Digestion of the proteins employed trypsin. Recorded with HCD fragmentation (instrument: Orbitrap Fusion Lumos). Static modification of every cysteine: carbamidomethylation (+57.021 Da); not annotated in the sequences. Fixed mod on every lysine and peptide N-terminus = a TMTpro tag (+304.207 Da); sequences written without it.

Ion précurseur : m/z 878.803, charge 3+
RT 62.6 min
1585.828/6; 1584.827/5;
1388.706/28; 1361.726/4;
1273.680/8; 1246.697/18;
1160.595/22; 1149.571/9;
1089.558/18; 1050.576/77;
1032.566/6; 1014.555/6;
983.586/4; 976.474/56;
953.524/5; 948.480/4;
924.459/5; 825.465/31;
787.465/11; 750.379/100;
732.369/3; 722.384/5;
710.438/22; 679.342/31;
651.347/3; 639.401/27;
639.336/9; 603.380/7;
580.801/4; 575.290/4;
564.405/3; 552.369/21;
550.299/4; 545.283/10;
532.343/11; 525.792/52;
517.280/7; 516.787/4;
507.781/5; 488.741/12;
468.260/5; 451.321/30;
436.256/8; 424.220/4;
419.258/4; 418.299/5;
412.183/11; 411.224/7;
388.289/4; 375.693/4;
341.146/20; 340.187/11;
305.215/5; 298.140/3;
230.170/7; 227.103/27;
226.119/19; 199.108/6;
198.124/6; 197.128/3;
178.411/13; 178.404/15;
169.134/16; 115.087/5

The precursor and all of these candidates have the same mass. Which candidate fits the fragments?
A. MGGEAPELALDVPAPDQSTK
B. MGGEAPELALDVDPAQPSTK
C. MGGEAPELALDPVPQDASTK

C; MGGEAPELALDPVPQDASTK. The number of matched b and y ions is 17 for A, 14 for B and 20 for C.

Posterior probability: 99%
Identified fragments:
750.379	b(5)
1050.576	y(7)
976.474	b(7)
525.792	y(7)++
825.465	y(5)
679.342	b(4)
451.321	y(1)
1388.706	b(11)
639.401	y(3)
227.103	int. PE
1160.595	b(9)
710.438	y(4)
552.369	y(2)
341.146	int. PQD
226.119	int. PQ
1246.697	y(9)
1089.558	b(8)
169.134	int. PV-CO
412.183	int. PQDA
340.187	int. PEL
639.336	int. PELALD
1273.680	b(10)
436.256	b(1)
411.224	int. APEL
517.280	y(7)-NH3++
198.124	int. PQ-CO
199.108	int. PE-CO
1032.566	y(7)-H2O
1585.828	b(13) M+1
468.260	y(6)-H2O++
953.524	y(6)
305.215	intact tag
722.384	a(5)
1584.827	b(13)
516.787	y(7)-H2O++
948.480	a(7)
1361.726	y(10)
550.299	b(3)
732.369	b(5)-H2O
298.140	int. EAP
197.128	int. PV
651.347	a(4)